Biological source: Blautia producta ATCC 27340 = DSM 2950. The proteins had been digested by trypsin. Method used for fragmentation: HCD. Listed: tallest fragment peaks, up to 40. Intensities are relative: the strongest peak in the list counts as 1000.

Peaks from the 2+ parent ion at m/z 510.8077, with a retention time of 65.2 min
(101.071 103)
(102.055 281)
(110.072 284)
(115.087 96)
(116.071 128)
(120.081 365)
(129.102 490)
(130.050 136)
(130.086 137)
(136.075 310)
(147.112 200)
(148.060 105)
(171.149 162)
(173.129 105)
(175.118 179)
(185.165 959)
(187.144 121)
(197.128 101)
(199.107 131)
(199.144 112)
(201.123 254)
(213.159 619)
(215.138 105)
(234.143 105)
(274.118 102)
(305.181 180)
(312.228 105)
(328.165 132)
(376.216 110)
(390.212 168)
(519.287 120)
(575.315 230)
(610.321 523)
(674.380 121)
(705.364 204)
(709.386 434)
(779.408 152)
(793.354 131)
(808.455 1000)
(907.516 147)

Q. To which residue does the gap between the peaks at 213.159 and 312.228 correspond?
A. Difference 99.069, in line with valine (V) (residue mass 99.068).

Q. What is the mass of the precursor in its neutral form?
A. 1019.601 Da, obtained as 2 × (m/z − 1.00728).

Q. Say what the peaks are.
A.
| m/z | ion |
|---|---|
| 147.112 | y1 +K |
| 234.143 | y2 +S |
| 305.181 | y3 +A |
| 376.216 | y4 +A |
| 610.321 | y6 +SF |
| 709.386 | y7 +V |
| 808.455 | y8 +V |
| 907.516 | y9 +V |
| 213.159 | b2 +IV |
| 312.228 | b3 +V |
| 129.102 | y1-H2O |
| 130.086 | y1-NH3 |
| 185.165 | a2 |
| 171.149 | int VV-CO |
| 199.144 | int VV |
| 120.081 | immonium F |

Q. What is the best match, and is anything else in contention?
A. IVVVSFAASK 0.99

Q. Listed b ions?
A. b2 and b3.

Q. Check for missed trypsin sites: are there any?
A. No missed cleavages.